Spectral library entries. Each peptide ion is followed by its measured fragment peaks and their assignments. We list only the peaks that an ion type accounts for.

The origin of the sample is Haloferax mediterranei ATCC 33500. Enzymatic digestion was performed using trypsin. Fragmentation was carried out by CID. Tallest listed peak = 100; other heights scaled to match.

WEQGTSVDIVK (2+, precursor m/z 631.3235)
86.097 22 imm L/I
101.070 32 imm Q
147.113 33 y1
159.092 85 imm W
246.183 40 y2
288.132 65 a2
316.131 100 b2
416.199 15 a3
444.186 37 b3
473.760 20 y9++
474.283 16 y4
501.199 12 b4
538.293 10 y10++
622.811 88 parent-NH3++
660.377 44 y6
761.433 14 y7
800.450 14 y8-H2O
818.464 59 y8
928.509 11 y9-H2O
929.496 28 y9-NH3
946.512 67 y9
1075.556 15 y10
Match confidence: 0.99